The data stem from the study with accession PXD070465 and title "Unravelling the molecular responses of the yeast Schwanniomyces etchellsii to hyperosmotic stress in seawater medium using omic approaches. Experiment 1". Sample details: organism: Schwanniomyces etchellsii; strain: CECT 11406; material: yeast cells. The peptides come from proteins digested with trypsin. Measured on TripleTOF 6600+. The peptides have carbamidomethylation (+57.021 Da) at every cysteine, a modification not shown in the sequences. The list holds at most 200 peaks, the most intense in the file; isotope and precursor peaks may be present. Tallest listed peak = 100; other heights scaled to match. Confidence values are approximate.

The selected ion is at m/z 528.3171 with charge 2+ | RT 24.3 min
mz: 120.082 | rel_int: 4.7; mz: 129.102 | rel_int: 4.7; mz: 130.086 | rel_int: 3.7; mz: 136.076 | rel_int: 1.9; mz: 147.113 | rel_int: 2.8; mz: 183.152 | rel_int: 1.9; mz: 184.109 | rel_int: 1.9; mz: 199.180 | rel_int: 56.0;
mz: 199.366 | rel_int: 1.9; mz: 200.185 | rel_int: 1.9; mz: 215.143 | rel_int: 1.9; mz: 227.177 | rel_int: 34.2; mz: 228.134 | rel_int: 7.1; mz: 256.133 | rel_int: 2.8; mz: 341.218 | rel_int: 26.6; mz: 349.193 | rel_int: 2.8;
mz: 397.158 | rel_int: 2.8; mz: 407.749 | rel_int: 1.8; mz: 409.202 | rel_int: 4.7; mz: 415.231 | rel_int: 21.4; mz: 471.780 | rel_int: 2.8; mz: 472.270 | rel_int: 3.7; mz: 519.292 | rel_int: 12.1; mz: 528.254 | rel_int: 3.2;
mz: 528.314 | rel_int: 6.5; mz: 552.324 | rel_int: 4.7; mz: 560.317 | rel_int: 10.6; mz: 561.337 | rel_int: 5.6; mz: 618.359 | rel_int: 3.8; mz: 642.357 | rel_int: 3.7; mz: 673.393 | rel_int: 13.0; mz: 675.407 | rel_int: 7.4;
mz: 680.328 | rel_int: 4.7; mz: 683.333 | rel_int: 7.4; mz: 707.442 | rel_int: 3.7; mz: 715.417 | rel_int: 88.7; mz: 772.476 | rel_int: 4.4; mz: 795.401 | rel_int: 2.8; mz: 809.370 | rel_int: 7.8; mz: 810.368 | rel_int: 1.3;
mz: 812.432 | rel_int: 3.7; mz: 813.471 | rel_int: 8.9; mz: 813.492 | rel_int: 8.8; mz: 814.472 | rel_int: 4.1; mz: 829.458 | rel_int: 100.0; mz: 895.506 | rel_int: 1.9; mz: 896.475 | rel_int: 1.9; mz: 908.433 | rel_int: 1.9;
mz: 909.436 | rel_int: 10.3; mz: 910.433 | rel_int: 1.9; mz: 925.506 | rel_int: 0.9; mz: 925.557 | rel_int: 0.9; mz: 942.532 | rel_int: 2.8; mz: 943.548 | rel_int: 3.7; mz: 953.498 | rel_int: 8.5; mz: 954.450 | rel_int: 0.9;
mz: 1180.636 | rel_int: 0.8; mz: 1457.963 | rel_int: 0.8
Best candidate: LINPVGLAMK, 0.99
Modifications: none; Molecular formula: C48H86N12O12S; Monoisotopic mass: 1054.6209 Da; Mass error: -1.2 ppm; Cleavages seen: 7 of 9; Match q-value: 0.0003; Neutral mass: 1054.620 Da; Order not fixed by the main ion series: G6-L7, A8-M9
Fragment annotation: 129.102 y1-H2O; 130.086 y1-NH3; 147.113 y1; 199.180 a2; 200.185 a2 iso1; 227.177 b2; 228.134 int IN; 341.218 b3; 349.193 y3; 415.231 y8(2+); 471.780 y9(2+); 519.292 y5; 528.314 p(2+); 618.359 y6; 707.442 b7; 715.417 y7; 812.432 y8-NH3; 829.458 y8; 925.506 y9-NH3; 942.532 y9